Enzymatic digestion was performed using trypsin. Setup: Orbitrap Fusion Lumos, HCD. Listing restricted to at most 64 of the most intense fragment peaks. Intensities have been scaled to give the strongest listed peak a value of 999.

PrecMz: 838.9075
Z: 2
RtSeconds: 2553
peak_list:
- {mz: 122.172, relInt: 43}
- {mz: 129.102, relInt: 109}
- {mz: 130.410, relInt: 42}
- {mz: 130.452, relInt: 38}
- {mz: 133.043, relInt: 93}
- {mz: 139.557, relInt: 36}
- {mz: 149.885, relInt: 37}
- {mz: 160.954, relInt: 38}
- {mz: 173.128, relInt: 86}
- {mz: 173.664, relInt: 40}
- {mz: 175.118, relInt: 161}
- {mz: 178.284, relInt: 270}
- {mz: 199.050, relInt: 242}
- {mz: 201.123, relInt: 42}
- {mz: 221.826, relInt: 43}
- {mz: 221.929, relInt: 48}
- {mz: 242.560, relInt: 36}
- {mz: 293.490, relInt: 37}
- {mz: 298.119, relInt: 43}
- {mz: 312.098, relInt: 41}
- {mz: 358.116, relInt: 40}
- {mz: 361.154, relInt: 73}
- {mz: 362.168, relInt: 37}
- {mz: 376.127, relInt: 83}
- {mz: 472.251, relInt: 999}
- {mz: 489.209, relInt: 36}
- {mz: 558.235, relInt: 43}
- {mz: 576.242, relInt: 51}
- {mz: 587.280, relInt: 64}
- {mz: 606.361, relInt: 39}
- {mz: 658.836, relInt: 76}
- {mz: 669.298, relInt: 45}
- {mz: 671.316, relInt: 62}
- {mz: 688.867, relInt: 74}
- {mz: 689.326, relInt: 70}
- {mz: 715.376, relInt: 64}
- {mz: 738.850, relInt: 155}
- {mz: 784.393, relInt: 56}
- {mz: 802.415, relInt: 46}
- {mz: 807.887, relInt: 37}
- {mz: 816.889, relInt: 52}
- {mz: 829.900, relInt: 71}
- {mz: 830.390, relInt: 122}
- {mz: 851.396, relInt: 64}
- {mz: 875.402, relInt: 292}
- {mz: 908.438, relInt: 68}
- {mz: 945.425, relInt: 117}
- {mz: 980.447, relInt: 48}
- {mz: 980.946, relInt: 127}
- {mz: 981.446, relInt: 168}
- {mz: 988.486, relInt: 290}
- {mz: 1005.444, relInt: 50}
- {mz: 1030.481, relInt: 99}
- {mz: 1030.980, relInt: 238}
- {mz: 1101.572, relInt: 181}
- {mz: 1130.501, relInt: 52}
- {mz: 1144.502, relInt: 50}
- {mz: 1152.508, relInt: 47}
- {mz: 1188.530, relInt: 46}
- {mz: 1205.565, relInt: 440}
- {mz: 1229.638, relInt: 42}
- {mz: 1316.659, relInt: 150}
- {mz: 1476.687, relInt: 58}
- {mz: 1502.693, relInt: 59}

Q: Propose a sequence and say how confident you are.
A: SLC(+57.02)SQLLC(+57.02)KDPAER - 99%

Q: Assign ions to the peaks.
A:
* 175.118 = y1
* 472.251 = y4
* 587.280 = y5
* 715.376 = y6
* 875.402 = y7
* 988.486 = y8
* 1101.572 = y9
* 1229.638 = y10
* 1316.659 = y11
* 658.836 = y11^2+
* 1476.687 = y12
* 738.850 = y12^2+
* 201.123 = b2
* 361.154 = b3
* 576.242 = b5
* 689.326 = b6
* 802.415 = b7
* 1205.565 = b10
* 1502.693 = b13
* 558.235 = b5-H2O
* 671.316 = b6-H2O
* 784.393 = b7-H2O
* 945.425 = b8-NH3
* 1188.530 = b10-NH3
* 173.128 = a2
* 829.900 = p-H2O^2+
* 830.390 = p-NH3^2+
* 358.116 = int(C(+57.02)SQ-H2O)
* 376.127 = int(C(+57.02)SQ)
* 489.209 = int(LC(+57.02)SQ)
* 133.043 = Imm-C(cam)

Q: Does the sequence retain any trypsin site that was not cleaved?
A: Cleavage was missed after K9, for a total of 1.

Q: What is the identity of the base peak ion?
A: That's y4 at m/z 472.251, in other words the last 4 residues (PAER), charge 1+.

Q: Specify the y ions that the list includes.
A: y1, y4, y5, y6, y7, y8, y9, y10, y11 and y12.

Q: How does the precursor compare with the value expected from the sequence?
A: Theoretical m/z = 838.9084, thus error = -1.0 ppm.